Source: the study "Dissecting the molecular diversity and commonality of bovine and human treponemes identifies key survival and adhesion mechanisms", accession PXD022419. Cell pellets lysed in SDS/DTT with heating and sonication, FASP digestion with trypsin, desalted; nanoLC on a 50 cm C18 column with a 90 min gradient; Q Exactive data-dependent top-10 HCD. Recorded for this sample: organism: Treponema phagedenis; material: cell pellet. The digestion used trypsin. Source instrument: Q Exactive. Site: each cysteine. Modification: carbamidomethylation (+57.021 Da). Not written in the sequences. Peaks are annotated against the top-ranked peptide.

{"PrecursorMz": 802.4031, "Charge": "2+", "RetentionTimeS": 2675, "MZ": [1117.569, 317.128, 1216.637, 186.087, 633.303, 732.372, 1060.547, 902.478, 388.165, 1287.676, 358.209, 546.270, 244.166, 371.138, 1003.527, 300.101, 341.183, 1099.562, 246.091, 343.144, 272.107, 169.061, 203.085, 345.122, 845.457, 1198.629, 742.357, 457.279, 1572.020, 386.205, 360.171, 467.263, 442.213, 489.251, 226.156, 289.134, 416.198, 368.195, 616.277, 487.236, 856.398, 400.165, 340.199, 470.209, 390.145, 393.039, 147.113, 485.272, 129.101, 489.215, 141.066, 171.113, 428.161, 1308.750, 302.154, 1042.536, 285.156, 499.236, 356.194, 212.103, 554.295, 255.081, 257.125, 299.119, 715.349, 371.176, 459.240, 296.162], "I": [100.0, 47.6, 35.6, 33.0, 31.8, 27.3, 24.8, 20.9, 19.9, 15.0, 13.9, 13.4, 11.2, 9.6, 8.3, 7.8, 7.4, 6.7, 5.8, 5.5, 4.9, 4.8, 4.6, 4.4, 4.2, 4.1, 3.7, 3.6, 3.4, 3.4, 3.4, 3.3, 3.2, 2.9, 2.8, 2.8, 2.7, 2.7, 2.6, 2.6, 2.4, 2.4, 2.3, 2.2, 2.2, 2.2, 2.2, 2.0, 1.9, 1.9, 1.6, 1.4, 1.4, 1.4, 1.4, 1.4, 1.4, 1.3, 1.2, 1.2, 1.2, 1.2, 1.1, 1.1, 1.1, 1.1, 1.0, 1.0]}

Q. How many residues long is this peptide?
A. Its length is 17 residues.

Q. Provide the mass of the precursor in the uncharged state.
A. Computed: 1602.792 Da. Method: (m/z − 1.00728) × 2.

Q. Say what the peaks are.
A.
147.113,y_1
244.166,y_2
358.209,y_3
489.251,y_4
546.270,y_5
633.303,y_6
732.372,y_7
845.457,y_8
902.478,y_9
1003.527,y_10
1060.547,y_11
1117.569,y_12
1216.637,y_13
1287.676,y_14
186.087,b_2
317.128,b_3
388.165,b_4
487.236,b_5
129.101,y_1-H2O
226.156,y_2-H2O
340.199,y_3-H2O
341.183,y_3-NH3
616.277,y_6-NH3
715.349,y_7-NH3
1042.536,y_11-H2O
1099.562,y_12-H2O
1198.629,y_13-H2O
169.061,b_2-NH3
299.119,b_3-H2O
300.101,b_3-NH3
371.138,b_4-NH3
470.209,b_5-NH3
289.134,a_3
360.171,a_4
459.240,a_5
171.113,internal AV
203.085,internal MA
212.103,internal NP
246.091,internal NM
285.156,internal AVGG
302.154,internal MAV
343.144,internal MNP
390.145,internal SGMN
400.165,internal GMNP
416.198,internal NMAV

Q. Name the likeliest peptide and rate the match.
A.
  ANMAVGGTGIVSGMNPK	0.99

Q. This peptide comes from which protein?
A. Glutaconyl-CoA decarboxylase subunit alpha (FUT82_03405, A0AAE6ITU4, Treponema phagedenis), residues 211 to 227; number of other genes with the same peptide: 1.